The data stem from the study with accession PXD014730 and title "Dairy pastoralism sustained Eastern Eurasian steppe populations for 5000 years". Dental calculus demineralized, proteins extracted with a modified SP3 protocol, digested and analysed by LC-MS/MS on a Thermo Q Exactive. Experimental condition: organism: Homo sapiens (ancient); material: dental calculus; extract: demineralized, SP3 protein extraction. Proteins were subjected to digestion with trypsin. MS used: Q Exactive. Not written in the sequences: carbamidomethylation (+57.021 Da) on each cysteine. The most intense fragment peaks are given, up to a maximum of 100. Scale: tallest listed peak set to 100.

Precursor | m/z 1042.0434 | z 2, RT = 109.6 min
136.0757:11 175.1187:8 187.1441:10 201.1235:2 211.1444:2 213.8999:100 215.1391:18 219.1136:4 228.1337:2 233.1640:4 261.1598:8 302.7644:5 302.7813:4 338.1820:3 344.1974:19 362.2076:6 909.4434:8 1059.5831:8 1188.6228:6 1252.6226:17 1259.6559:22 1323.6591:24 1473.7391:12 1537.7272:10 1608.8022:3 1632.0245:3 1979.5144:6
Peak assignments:
175.12: y1 +R
909.44: y8
1252.62: y11 +ETL
1323.66: y12 +A
1608.80: y15 +ADV
261.16: b2 +FL
362.21: b3 +T
1059.58: y10-CH4SO
1188.62: y11-CH4SO
1259.66: y12-CH4SO
344.20: b3-H2O
233.16: a2
Peptide candidates:
- FLTLADVAETLNLTM[Oxidation]SATR | 0.90
Mods: oxidation on M15; Formula: C90H151N23O31S; Precursor mass error: +2.7 ppm; Cleavages seen: 7 of 18; Residues the ladder does not order: F1-L2, A5-V7, E9-L11, N12-T18